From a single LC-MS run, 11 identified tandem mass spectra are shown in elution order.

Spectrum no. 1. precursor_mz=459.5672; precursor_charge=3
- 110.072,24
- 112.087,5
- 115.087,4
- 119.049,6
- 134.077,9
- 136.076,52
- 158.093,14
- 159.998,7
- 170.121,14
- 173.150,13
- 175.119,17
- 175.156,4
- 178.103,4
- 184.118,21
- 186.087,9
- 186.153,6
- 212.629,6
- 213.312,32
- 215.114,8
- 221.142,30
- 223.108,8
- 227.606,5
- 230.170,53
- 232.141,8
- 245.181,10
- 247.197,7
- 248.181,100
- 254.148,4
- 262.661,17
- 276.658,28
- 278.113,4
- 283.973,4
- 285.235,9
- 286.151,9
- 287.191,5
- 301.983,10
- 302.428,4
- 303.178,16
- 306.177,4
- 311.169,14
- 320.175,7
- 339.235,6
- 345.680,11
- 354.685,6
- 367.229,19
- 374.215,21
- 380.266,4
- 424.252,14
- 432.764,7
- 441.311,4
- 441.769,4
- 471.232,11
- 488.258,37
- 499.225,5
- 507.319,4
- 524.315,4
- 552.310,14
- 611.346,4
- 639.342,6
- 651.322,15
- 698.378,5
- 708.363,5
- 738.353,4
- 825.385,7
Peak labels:
immonium H: 110.072
immonium R-NH3: 112.087
immonium Y: 136.076
y1-NH3: 158.093
y1: 175.119
b1++: 184.118
internal-GQ: 186.087
b2++: 212.629
y2-NH3: 215.114
tag ion: 230.170
y2: 232.141
b3++: 276.658
internal-YN: 278.113
y3-NH3: 286.151
y3: 303.178
b4-H2O++: 311.169
b4++: 320.175
a1: 339.235
b5-H2O++: 354.685
b1: 367.229
y4: 374.215
b2: 424.252
y5-NH3: 471.232
y5: 488.258
a3: 524.315
b3: 552.310
a4: 611.346
b4: 639.342
y6: 651.322
b5-H2O: 708.363
y7: 738.353
y8: 825.385
Possible peptides: {"[TMT6plex]-HGQSSYNAAGR": "secure"}
Share of listed intensity explained: 56%
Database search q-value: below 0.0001
Observed mass: 1375.680 Da

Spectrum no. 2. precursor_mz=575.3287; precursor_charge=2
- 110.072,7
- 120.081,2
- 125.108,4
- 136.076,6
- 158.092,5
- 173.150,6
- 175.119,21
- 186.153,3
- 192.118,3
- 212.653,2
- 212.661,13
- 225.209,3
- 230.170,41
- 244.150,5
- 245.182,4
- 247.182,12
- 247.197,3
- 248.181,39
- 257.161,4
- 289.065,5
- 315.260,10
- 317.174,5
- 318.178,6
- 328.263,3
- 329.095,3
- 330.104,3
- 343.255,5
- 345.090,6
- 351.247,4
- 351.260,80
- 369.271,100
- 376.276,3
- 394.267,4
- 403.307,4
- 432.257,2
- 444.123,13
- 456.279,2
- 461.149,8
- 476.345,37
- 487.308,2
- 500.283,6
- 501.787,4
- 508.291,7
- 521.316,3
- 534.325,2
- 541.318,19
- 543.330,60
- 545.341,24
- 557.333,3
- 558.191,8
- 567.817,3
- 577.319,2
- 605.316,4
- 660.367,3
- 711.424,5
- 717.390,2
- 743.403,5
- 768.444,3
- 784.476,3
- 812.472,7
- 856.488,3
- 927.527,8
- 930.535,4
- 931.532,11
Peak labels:
y1-NH3: 158.092
y1: 175.119
tag ion: 230.170
y2-NH3: 257.161
a1: 315.260
b1: 343.255
y4: 432.257
b3-CH4SO: 541.318
prec-CH4SO++: 543.330
y5: 545.341
a3: 577.319
b3: 605.316
y6: 660.367
b5-CH4SO: 711.424
y7-CH4SO: 743.403
b6-CH4SO: 812.472
Possible peptides: {"[TMT6plex]-LM[Oxidation]DIGTVR": "probable"}
Share of listed intensity explained: 32%
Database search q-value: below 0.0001
Observed mass: 1148.643 Da

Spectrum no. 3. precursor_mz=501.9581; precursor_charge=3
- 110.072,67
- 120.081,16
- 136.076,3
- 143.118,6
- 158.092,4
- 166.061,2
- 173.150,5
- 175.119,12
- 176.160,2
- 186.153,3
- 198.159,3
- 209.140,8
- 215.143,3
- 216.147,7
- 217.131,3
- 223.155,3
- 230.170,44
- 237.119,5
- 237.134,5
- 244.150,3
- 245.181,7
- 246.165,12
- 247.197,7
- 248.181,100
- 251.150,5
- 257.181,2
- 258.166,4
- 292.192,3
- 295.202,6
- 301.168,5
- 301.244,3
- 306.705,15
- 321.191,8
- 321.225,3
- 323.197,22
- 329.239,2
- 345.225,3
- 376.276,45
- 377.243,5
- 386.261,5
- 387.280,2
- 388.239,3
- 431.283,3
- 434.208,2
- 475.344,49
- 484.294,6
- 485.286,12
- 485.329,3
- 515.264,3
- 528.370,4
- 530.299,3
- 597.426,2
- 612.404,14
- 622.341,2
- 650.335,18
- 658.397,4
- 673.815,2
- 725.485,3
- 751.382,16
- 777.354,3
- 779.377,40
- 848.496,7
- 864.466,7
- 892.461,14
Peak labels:
immonium H: 110.072
immonium F: 120.081
internal-HV-CO: 209.140
internal-LH-CO: 223.155
tag ion: 230.170
internal-HV: 237.134
internal-LH: 251.150
y3++: 306.705
y1: 376.276
b2: 388.239
y2: 475.344
b7++: 515.264
y3: 612.404
a4: 622.341
b4: 650.335
y4: 725.485
a5: 751.382
b5: 779.377
a6: 864.466
b6: 892.461
Possible peptides: {"[TMT6plex]-GTDFELHVK[TMT6plex]": "secure"}
Share of listed intensity explained: 54%
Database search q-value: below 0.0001
Observed mass: 1502.852 Da

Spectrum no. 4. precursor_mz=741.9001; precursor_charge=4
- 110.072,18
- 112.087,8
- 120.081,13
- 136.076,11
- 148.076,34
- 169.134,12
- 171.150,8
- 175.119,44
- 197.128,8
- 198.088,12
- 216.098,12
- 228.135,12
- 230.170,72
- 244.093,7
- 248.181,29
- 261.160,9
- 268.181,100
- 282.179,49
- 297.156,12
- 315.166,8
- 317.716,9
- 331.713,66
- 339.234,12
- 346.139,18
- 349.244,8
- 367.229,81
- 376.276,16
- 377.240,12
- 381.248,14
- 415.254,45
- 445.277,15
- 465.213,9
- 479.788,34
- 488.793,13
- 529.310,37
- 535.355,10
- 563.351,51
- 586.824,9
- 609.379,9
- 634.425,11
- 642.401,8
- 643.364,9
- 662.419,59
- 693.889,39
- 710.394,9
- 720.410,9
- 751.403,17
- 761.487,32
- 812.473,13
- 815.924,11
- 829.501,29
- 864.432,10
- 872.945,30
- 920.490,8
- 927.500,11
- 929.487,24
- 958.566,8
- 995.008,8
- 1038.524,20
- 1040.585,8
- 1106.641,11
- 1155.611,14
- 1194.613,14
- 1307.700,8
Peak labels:
immonium H: 110.072
immonium R-NH3: 112.087
internal-PV-CO: 169.134
y1: 175.119
internal-PV: 197.128
internal-QS-H2O: 198.088
internal-QS: 216.098
internal-VQ: 228.135
tag ion: 230.170
internal-NE: 244.093
b3++: 282.179
internal-VQS-H2O: 297.156
internal-VQS: 315.166
b4++: 331.713
a1: 339.234
b1: 367.229
b5++: 381.248
y8++: 415.254
b6++: 445.277
b7-H2O++: 479.788
b7++: 488.793
y10++: 529.310
a3: 535.355
b3: 563.351
y11++: 586.824
a4: 634.425
y12++: 643.364
b4: 662.419
y13++: 693.889
y14++: 751.403
b5: 761.487
y8-NH3: 812.473
y15++: 815.924
y8: 829.501
y16-NH3++: 864.432
y16++: 872.945
y17-H2O++: 920.490
y9-NH3: 927.500
y17++: 929.487
b7-H2O: 958.566
y18++: 995.008
y19++: 1038.524
y10-NH3: 1040.585
y11-NH3: 1155.611
Possible peptides: {"[TMT6plex]-HPVVVQSMINEDTLDIDGSVAAIRR": "secure"}
Share of listed intensity explained: 75%
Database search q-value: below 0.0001
Observed mass: 2963.571 Da

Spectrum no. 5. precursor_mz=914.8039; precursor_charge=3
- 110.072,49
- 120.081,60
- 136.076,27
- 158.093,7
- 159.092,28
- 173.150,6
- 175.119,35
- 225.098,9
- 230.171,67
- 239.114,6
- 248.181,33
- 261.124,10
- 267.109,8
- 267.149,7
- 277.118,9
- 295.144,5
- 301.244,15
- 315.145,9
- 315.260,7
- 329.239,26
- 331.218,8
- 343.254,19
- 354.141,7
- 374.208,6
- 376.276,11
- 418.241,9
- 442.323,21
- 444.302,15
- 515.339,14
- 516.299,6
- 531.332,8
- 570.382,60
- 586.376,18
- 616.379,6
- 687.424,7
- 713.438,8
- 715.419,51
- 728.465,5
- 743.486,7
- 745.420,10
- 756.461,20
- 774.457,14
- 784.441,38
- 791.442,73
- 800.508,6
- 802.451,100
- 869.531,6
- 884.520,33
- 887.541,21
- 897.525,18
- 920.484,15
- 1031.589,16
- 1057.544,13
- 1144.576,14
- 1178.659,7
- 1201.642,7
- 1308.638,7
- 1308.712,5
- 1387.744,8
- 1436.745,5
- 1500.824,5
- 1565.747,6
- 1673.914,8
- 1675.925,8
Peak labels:
immonium H: 110.072
immonium F: 120.081
immonium Y: 136.076
y1-NH3: 158.093
immonium W: 159.092
y1: 175.119
internal-SH: 225.098
tag ion: 230.171
internal-HE-CO: 239.114
internal-PY: 261.124
internal-HE: 267.109
internal-FF-CO: 267.149
internal-FE: 277.118
internal-FF: 295.144
a1: 301.244
internal-QW: 315.145
b1: 329.239
internal-SHE: 354.141
internal-PYI: 374.208
y4: 418.241
b2: 442.323
b3: 570.382
a4: 728.465
b4: 756.461
y7: 791.442
b5: 884.520
y8: 920.484
b6: 1031.589
y9: 1057.544
y10: 1144.576
b7: 1178.659
Possible peptides: {"[TMT6plex]-VLQWQFFEQYSHEPYIATAR": "secure"}
Share of listed intensity explained: 58%
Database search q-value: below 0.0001
Observed mass: 2741.390 Da

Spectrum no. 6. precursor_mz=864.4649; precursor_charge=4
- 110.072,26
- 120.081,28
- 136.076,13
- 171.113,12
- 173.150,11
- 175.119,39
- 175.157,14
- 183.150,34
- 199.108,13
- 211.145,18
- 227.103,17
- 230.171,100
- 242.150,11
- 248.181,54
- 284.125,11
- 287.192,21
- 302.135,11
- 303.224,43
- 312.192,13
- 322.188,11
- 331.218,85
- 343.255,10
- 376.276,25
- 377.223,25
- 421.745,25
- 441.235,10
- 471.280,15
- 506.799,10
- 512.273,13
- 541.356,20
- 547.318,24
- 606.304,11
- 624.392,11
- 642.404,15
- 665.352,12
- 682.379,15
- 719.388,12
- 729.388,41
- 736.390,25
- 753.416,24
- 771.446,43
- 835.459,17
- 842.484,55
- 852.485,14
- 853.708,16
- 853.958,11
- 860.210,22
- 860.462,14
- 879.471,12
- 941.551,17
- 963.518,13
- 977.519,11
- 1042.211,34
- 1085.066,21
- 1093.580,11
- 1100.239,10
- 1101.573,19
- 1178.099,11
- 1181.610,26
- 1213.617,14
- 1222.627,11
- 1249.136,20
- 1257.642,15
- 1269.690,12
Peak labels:
immonium F: 120.081
internal-AV: 171.113
y1: 175.119
internal-PL-CO: 183.150
internal-PL: 211.145
tag ion: 230.171
internal-LQ: 242.150
internal-TEA-H2O: 284.125
internal-TEA: 302.135
a1: 303.224
internal-PLT: 312.192
y2: 322.188
b1: 331.218
internal-PLTE: 441.235
internal-PLTEA: 512.273
b3: 541.356
y9++: 547.318
b4-H2O: 624.392
b4: 642.404
y5-NH3: 665.352
y5: 682.379
y19+++: 729.388
y6-NH3: 736.390
y6: 753.416
b5: 771.446
y7-NH3: 835.459
b6: 842.484
y7: 852.485
prec-NH3++++: 860.210
prec-NH3++++ iso1: 860.462
y15++: 879.471
b7: 941.551
y8-NH3: 963.518
y17-NH3++: 977.519
y29+++: 1042.211
y19-NH3++: 1085.066
y19++: 1093.580
y21-NH3++: 1178.099
b21++: 1181.610
y22-NH3++: 1213.617
y23-NH3++: 1249.136
y23++: 1257.642
b11: 1269.690
Possible peptides: {"[TMT6plex]-TPLTEAVAAADSQGRFLSSTELQVAFGRFR": "probable"}
Share of listed intensity explained: 73%
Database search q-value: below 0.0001
Observed mass: 3453.830 Da

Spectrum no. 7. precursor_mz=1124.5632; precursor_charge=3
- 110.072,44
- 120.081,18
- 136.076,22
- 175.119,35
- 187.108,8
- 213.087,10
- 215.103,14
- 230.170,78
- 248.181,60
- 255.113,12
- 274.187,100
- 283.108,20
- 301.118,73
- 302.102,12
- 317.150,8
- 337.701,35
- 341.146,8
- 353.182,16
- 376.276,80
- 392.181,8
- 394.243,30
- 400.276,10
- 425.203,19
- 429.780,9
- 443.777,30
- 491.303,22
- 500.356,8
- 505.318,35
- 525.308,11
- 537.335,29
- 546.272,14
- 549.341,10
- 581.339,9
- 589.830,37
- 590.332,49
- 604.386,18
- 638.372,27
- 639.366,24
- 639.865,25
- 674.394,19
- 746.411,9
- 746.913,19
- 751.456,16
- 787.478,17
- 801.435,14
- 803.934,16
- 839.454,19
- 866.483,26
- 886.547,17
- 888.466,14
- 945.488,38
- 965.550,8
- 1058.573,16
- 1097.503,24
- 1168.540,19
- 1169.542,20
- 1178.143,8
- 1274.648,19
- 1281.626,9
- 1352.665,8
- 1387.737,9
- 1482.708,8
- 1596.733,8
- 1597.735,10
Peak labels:
immonium H: 110.072
immonium Y: 136.076
y1: 175.119
tag ion: 230.170
y2: 274.187
b4++: 337.701
internal-VYE: 392.181
b5++: 394.243
b2: 400.276
b6++: 443.777
b7++: 525.308
b3: 537.335
b8++: 589.830
b8++ iso1: 590.332
b9++: 639.366
b9++ iso1: 639.865
b4: 674.394
b11++: 746.411
b5: 787.478
b6: 886.547
y9: 1097.503
y10: 1168.540
y10 iso1: 1169.542
y11: 1281.626
y12: 1352.665
y14: 1596.733
y14 iso1: 1597.735
Possible peptides: {"[TMT6plex]-GLHHLVYEVVDNAVDEALAGYC[Carbamidomethyl]NTIDVR": "secure"}
Share of listed intensity explained: 50%
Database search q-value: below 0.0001
Observed mass: 3370.668 Da

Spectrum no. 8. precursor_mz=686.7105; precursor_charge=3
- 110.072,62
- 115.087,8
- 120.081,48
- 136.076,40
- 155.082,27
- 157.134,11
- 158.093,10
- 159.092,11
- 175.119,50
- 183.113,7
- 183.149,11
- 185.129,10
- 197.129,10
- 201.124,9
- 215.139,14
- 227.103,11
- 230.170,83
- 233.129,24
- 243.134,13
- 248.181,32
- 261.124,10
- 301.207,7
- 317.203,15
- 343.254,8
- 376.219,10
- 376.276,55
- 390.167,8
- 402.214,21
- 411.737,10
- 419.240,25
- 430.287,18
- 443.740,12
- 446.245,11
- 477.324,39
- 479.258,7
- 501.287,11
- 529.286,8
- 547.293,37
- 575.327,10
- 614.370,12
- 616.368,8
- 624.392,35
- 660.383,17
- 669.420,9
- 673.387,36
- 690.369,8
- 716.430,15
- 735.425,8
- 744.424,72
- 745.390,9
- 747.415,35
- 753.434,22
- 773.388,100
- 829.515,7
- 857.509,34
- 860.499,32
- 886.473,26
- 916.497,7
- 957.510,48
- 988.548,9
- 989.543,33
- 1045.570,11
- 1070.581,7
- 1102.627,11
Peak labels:
immonium F: 120.081
immonium Y: 136.076
immonium W: 159.092
tag ion: 230.170
b1: 317.203
y1: 376.276
internal-PYE: 390.167
b2: 430.287
y2: 477.324
b3: 616.368
y3: 624.392
b4: 673.387
a5: 716.430
y4-H2O: 735.425
b5: 744.424
y4: 753.434
a6: 829.515
b6: 857.509
y5: 916.497
b7: 988.548
b8: 1045.570
y7: 1070.581
Possible peptides: {"[TMT6plex]-SLWGALMGPYEFTK[TMT6plex]": "secure"}
Share of listed intensity explained: 41%
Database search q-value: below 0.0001
Observed mass: 2057.110 Da

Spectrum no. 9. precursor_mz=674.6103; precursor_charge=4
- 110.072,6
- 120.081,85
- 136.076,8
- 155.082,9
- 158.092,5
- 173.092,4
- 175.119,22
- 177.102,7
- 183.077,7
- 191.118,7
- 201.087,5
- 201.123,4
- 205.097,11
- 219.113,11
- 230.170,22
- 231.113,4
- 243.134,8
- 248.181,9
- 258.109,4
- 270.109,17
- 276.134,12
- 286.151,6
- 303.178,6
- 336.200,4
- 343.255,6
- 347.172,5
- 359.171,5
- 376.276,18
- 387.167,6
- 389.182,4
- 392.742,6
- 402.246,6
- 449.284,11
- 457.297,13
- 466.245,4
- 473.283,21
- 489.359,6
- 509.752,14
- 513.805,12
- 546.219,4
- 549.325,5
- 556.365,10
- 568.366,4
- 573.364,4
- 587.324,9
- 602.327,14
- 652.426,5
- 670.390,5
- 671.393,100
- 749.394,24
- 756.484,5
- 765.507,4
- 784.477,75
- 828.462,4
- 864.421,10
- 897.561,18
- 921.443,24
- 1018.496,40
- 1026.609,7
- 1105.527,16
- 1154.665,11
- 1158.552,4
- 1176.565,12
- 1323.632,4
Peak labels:
immonium F: 120.081
internal-PG: 155.082
y1-NH3: 158.092
internal-EA-CO: 173.092
y1: 175.119
internal-GF-CO: 177.102
internal-EA-H2O: 183.077
internal-FA-CO: 191.118
internal-EA: 201.087
internal-GF: 205.097
internal-FA: 219.113
tag ion: 230.170
internal-IE: 243.134
internal-EAG: 258.109
internal-PGD: 270.109
internal-AGF: 276.134
y2-NH3: 286.151
y2: 303.178
b1: 343.255
internal-AGFA: 347.172
y3: 402.246
b2: 457.297
y4: 473.283
y9++: 509.752
internal-PGDFE: 546.219
b3: 556.365
y5: 602.327
b4: 671.393
y6: 749.394
a5: 756.484
b5: 784.477
y7: 864.421
b6: 897.561
y8: 921.443
y9: 1018.496
b7: 1026.609
y10: 1105.527
b9: 1154.665
y11-H2O: 1158.552
y11: 1176.565
y12: 1323.632
Possible peptides: {"[TMT6plex]-LNVDIIEAGFAFASPGDFEAVQR": "probable"}
Share of listed intensity explained: 83%
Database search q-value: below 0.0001
Observed mass: 2694.412 Da

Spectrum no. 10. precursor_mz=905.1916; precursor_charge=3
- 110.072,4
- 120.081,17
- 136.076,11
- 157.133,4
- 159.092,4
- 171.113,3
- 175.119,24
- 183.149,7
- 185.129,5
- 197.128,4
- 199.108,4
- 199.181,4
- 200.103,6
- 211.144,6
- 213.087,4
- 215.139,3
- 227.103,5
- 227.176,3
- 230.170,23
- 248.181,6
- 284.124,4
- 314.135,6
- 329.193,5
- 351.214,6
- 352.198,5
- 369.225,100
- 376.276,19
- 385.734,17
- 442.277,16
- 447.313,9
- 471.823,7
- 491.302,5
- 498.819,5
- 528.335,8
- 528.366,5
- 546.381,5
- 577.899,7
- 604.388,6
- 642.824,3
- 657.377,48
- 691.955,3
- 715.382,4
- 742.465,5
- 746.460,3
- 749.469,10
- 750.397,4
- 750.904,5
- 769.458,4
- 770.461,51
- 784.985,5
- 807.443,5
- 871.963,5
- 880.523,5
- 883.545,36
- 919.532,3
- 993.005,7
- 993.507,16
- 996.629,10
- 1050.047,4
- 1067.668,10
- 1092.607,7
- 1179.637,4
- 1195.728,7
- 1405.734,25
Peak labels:
internal-LA-CO: 157.133
internal-AV: 171.113
y1: 175.119
internal-IP-CO: 183.149
internal-LA: 185.129
internal-PE-CO: 199.108
internal-IL-CO: 199.181
internal-AQ: 200.103
internal-IP: 211.144
internal-PD: 213.087
internal-PE: 227.103
internal-IL: 227.176
tag ion: 230.170
internal-PDA: 284.124
internal-PES: 314.135
y3-H2O: 351.214
y3-NH3: 352.198
y3: 369.225
b4: 528.335
b5: 657.377
a6: 742.465
y14-H2O++: 750.904
b6: 770.461
y8: 880.523
b7: 883.545
b8: 996.629
b9: 1067.668
y10: 1092.607
y11: 1179.637
b10: 1195.728
y13: 1405.734
Possible peptides: {"[TMT6plex]-AGAVEILLAQIPESPDAVLLDPPR": "probable"}
Share of listed intensity explained: 66%
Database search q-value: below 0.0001
Observed mass: 2712.553 Da

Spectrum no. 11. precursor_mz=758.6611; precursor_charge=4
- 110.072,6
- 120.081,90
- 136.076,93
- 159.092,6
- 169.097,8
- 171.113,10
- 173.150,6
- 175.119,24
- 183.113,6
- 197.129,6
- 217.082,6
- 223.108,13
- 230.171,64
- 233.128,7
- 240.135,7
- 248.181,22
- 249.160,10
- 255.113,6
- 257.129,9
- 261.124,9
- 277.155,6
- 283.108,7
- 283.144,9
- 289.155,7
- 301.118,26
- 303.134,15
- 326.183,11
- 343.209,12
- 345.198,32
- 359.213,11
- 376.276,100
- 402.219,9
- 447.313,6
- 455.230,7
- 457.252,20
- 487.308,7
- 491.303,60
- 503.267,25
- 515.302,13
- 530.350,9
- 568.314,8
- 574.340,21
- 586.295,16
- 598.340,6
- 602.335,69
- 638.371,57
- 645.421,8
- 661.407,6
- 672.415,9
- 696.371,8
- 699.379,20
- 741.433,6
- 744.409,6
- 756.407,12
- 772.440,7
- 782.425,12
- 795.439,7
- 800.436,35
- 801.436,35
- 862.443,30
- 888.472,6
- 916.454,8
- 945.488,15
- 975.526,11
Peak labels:
immonium F: 120.081
immonium Y: 136.076
y1: 175.119
tag ion: 230.171
y3-NH3: 326.183
y3: 343.209
b1: 359.213
internal-PPPY: 455.230
y4: 457.252
b3: 503.267
internal-PPPYI: 568.314
a4: 574.340
y5: 586.295
b4: 602.335
internal-PPPYIQ: 696.371
a6: 772.440
b6-H2O: 782.425
b6: 800.436
b6 iso1: 801.436
y7: 862.443
y8: 975.526
Possible peptides: {"[TMT6plex]-ESGVPTPPPYIQVLDSFIYLENPAR": "probable"}
Share of listed intensity explained: 50%
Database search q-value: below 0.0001
Observed mass: 3030.615 Da

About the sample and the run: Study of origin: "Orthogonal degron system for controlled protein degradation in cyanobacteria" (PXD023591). Species sampled: Synechococcus elongatus PCC 7942 = FACHB-805. Recorded for this sample: strain: PCC 7942; method: TMT labelling, nanoLC-MS/MS Q Exactive HF-X, HCD DDA; mixed conditions: uninduced, 2 h induced, 4 h induced degron system (3 replicates each). The enzyme used for digestion was trypsin.